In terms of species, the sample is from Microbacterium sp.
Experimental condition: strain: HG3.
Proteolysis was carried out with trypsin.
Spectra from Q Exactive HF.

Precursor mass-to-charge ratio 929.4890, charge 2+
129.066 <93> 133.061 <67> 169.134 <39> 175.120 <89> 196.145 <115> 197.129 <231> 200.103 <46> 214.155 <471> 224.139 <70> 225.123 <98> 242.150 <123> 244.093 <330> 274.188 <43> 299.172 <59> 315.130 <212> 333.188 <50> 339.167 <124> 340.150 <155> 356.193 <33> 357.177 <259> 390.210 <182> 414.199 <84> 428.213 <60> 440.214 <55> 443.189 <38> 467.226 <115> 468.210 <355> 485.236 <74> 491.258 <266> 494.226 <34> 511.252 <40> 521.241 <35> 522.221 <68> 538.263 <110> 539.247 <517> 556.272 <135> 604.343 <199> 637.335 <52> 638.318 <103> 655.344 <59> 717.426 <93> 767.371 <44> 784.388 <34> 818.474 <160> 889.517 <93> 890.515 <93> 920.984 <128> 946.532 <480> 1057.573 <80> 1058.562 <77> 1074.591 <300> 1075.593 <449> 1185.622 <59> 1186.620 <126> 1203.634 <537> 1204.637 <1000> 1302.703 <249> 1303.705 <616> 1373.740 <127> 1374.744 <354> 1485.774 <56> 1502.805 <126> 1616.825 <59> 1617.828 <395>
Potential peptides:
  QIDQAVEQGATLLTGGTR [99%]
PTMs: none
Elemental formula: C77H132N24O29
Calculated monoisotopic mass: 1856.9592 Da
Share of listed intensity explained: 62%
Bond coverage: 15 of 17
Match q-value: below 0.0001
Precursor neutral mass: 1856.963 Da
Order not shown by the fragments: Q1-I2, G16-T17
Fragment annotation:
175.12: y1 +R
333.19: y3 +GT
390.21: y4 +G
491.26: y5 +T
604.34: y6 +L
717.43: y7 +L
818.47: y8 +T
889.52: y9 +A
946.53: y10 +G
1074.59: y11 +Q
1203.63: y12 +E
1302.70: y13 +V
1373.74: y14 +A
1616.83: y16 +DQ
242.15: b2 +QI
357.18: b3 +D
485.24: b4 +Q
556.27: b5 +A
655.34: b6 +V
784.39: b7 +E
1057.57: y11-NH3
1185.62: y12-H2O
224.14: b2-H2O
225.12: b2-NH3
339.17: b3-H2O
340.15: b3-NH3
467.23: b4-H2O
468.21: b4-NH3
538.26: b5-H2O
539.25: b5-NH3
637.34: b6-H2O
638.32: b6-NH3
214.16: a2
129.07: internal GA
200.10: internal QA
244.09: internal DQ
299.17: internal QAV
315.13: internal DQA
414.20: internal DQAV
428.21: internal IDQA
890.52: y9 isotope